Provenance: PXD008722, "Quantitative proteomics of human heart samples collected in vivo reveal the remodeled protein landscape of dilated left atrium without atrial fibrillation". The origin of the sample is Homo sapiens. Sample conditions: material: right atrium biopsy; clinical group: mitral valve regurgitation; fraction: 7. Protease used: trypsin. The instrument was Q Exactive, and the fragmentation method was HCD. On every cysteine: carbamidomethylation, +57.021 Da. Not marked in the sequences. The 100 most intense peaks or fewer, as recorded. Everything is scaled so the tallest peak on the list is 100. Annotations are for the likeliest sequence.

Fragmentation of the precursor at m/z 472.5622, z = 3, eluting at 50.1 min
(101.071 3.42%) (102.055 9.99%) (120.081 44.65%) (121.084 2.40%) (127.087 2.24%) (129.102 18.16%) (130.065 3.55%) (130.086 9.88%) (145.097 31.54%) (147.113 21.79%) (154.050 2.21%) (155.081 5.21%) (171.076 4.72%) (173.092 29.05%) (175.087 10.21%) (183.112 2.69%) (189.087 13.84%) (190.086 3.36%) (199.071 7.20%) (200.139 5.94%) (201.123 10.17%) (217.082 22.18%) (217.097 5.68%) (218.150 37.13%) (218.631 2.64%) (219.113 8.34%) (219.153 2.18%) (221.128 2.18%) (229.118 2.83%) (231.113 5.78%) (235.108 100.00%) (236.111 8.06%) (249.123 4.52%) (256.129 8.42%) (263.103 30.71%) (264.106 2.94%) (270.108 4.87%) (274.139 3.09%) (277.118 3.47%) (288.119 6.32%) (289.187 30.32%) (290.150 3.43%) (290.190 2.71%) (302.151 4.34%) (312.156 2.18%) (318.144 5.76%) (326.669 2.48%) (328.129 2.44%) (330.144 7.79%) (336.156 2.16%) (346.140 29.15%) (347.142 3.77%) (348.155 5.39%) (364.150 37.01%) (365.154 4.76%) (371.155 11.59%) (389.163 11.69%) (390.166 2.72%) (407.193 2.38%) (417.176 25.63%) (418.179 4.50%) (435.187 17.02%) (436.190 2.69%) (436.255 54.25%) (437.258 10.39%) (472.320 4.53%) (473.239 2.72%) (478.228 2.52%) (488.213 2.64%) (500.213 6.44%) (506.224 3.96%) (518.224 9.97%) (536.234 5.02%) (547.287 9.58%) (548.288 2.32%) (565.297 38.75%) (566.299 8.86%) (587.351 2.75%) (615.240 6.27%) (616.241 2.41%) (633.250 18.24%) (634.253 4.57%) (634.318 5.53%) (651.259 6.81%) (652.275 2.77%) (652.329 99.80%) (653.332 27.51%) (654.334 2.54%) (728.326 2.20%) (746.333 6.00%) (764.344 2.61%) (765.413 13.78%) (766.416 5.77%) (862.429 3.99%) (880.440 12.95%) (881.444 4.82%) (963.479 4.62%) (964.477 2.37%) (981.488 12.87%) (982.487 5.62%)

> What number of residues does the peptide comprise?
Peptide length = 13 residues.

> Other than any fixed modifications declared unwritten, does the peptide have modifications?
No, there is none to report.

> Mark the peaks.
147.11 [y1] | 218.15 [y2] | 289.19 [y3] | 145.10 [y3(2+)] | 436.26 [y4] | 218.63 [y4(2+)] | 565.30 [y5] | 652.33 [y6] | 326.67 [y6(2+)] | 765.41 [y7] | 880.44 [y8] | 981.49 [y9] | 263.10 [b2] | 364.15 [b3] | 435.19 [b4] | 536.23 [b5] | 651.26 [b6] | 764.34 [b7] | 129.10 [y1-H2O] | 130.09 [y1-NH3] | 200.14 [y2-H2O] | 201.12 [y2-NH3] | 547.29 [y5-H2O] | 634.32 [y6-H2O] | 862.43 [y8-H2O] | 963.48 [y9-H2O] | 346.14 [b3-H2O] | 417.18 [b4-H2O] | 518.22 [b5-H2O] | 633.25 [b6-H2O] | 746.33 [b7-H2O] | 235.11 [a2] | 336.16 [a3] | 407.19 [a4] | 155.08 [TA-H2O internal] | 173.09 [TA internal] | 189.09 [TD-CO internal] | 199.07 [TD-H2O internal] | 217.08 [TD internal] | 219.11 [FA internal] | 221.13 [FT-CO internal] | 229.12 [DL internal] | 231.11 [FT-H2O internal] | 249.12 [FT internal] | 256.13 [TAT-H2O internal] | 270.11 [ATD-H2O internal] | 274.14 [TAT internal] | 277.12 [EF internal] | 288.12 [ATD internal] | 290.15 [FAA internal] | 330.14 [EFA-H2O internal] | 348.16 [EFA internal] | 389.16 [TATD internal] | 102.06 [immonium E] | 120.08 [immonium F] | 121.08 [immonium F+i] | 219.15 [y2+i] | 236.11 [a2+i] | 264.11 [b2+i] | 290.19 [y3+i] | 347.14 [b3-H2O+i] | 365.15 [b3+i] | 390.17 [TATD internal+i] | 418.18 [b4-H2O+i] | 436.19 [b4+i] | 437.26 [y4+i] | 548.29 [y5-H2O+i] | 566.30 [y5+i] | 634.25 [b6-H2O+i] | 653.33 [y6+i] | 654.33 [y6+2i] | 766.42 [y7+i] | 881.44 [y8+i] | 964.48 [y9-H2O+i] | 982.49 [y9+i]

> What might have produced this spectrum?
{"DFTATDLSEFAAK": "very strong"}